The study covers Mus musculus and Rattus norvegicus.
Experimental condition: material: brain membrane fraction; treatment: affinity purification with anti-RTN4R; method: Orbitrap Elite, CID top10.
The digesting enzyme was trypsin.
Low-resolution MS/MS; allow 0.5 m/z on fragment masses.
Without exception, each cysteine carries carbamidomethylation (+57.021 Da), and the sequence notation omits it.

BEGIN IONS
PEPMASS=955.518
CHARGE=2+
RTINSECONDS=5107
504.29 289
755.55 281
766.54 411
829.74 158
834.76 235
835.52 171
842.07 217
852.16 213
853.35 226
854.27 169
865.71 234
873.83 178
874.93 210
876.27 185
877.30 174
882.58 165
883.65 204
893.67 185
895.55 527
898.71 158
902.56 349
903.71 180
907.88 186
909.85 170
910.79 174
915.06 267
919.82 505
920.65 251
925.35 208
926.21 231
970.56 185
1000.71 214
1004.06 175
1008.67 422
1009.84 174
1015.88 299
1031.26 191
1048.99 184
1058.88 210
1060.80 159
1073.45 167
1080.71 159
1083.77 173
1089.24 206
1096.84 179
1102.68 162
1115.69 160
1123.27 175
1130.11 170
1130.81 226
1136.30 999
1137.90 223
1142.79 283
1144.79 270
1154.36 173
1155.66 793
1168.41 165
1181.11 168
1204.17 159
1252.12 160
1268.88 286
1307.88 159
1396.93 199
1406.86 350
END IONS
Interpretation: DTLALGALFLEYVDLTR
Probability: 99%
Chemical formula: C88H140N20O27
Monoisotopic mass: 1909.0197 Da
Matched intensity: 32%
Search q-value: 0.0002
Interpreted peaks: y4 (504.29) | b8 (755.55) | y6 (766.54) | y7 (895.55) | b9 (902.56) | b9 M+1 (903.71) | y8 (1008.67) | y8 M+1 (1009.84) | b10 (1015.88) | b11 (1144.79) | y9 (1155.66) | y10 (1268.88) | b12 (1307.88) | y12 (1396.93) | b13 (1406.86)